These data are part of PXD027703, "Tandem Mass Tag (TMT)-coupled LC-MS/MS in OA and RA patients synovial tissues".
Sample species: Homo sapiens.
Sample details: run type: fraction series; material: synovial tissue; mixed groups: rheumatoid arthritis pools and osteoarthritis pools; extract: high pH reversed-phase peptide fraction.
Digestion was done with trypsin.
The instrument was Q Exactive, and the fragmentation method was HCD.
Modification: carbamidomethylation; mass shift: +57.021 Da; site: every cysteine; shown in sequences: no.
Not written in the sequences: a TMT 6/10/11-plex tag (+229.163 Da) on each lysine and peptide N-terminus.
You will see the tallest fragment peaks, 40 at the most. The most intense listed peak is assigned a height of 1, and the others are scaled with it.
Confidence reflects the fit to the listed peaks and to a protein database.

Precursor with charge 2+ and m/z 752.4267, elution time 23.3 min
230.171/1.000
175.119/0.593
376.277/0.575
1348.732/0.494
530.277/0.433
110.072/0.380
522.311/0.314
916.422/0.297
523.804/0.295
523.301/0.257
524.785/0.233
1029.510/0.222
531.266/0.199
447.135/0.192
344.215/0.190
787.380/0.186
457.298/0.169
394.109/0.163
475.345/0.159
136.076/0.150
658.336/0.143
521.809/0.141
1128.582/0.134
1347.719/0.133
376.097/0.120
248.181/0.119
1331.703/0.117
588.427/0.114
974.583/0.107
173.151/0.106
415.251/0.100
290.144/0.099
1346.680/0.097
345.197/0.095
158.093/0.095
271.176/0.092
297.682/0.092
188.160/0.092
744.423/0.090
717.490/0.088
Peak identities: 376.277 y1, 475.345 y2, 588.427 y3, 974.583 y6, 344.215 b1, 415.251 b2, 530.277 b3, 658.336 b4, 787.380 b5, 916.422 b6, 1029.510 b7, 1128.582 b8, 230.171 tag ion
Plausible peptides:
1. NADQEELVK	very strong
Modified residues: only the fixed ones | Formula: C59[13C]8H112N14[15N]2O22 | Backbone bonds with an ion: 8 of 8 | Protein match: Collagen alpha-3(VI) chain (COL6A3, P12111) | Residues: 1372-1380 | Species: Homo sapiens